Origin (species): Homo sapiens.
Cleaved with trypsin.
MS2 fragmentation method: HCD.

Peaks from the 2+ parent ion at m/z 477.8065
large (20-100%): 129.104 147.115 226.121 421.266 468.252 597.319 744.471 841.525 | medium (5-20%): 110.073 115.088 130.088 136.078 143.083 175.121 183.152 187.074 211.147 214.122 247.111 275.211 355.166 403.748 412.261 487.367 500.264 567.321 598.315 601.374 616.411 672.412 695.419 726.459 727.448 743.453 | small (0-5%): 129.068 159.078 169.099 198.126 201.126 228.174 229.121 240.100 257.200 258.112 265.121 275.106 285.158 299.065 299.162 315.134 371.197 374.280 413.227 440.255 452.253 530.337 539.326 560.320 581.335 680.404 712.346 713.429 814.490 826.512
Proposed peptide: IPQELVKK
Confidence: tentative, 50%
Could also be: IPQEIVKK [tentative, 50%]
Leucine and isoleucine cannot be told apart here.
Observed mass: 953.598 Da
Labelled peaks, assuming the first: {"y1 +K": 147.115, "y2 +K": 275.211, "y3 +V": 374.280, "y4 +L": 487.367, "y5 +E": 616.411, "y6 +Q": 744.471, "y7 +P": 841.525, "y7^2": 421.266, "b2 +IP": 211.147, "b4 +QE": 468.252, "b5 +L": 581.335, "b6 +V": 680.404, "y1-H2O": 129.104, "y1-NH3": 130.088, "y2-H2O": 257.200, "y6-H2O": 726.459, "y6-NH3": 727.448, "y7-H2O^2": 412.261, "a2": 183.152, "a4": 440.255, "int(PQ-CO)": 198.126, "int(PQ)": 226.121, "int(VK)": 228.174, "int(QE-H2O)": 240.100, "int(QE)": 258.112, "int(PQE)": 355.166, "int(QEL)": 371.197, "int(PQELV)": 567.321, "int(PQELVK)": 695.419}